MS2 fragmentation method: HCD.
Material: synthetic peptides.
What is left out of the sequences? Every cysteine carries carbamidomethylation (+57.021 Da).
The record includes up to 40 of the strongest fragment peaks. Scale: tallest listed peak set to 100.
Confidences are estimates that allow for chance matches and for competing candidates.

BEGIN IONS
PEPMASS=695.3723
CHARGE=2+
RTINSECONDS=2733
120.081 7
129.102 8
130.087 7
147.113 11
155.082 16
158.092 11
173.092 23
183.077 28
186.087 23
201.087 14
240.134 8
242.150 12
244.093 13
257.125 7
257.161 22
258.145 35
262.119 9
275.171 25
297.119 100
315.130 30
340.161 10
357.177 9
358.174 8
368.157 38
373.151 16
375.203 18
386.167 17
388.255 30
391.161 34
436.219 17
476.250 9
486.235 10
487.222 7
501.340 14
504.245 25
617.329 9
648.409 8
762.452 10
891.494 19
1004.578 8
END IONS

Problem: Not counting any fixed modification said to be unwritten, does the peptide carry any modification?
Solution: No modifications to list.

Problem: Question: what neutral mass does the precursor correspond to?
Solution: It comes to 1388.730 Da, via (m/z − 1.00728) × 2.

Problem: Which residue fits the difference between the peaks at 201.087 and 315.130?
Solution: Observed difference: 114.043. Matching residue: asparagine (N). Residue mass: 114.043.

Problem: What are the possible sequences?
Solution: EANAIENFLIQK
Certainty: 0.99

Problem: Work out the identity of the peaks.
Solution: 297.119 is b3-H2O+; 368.157 is b4-H2O+; 258.145 is y2-NH3+; 391.161 is internal ENF; 388.255 is y3+; 315.130 is b3+; 183.077 is b2-H2O+; 504.245 is internal IENF; 275.171 is y2+; 173.092 is a2+; 186.087 is internal AN; 257.161 is y2-H2O+; 891.494 is y7+; 375.203 is internal NFL; 386.167 is b4+; 373.151 is internal ENF-H2O; 501.340 is y4+; 201.087 is b2+; 244.093 is internal EN; 242.150 is internal IQ; 158.092 is internal AN-CO; 147.113 is y1+; 762.452 is y6+; 262.119 is internal NF; 357.177 is internal IEN; 129.102 is y1-H2O+; 1004.578 is y8+; 358.174 is a4+; 648.409 is y5+; 257.125 is internal ANA; 130.087 is y1-NH3+; 120.081 is imm F

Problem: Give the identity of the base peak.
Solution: Ion b3-H2O+ is the peak at m/z 297.119: the first 3 residues (EAN), charge 1+ after loss of water.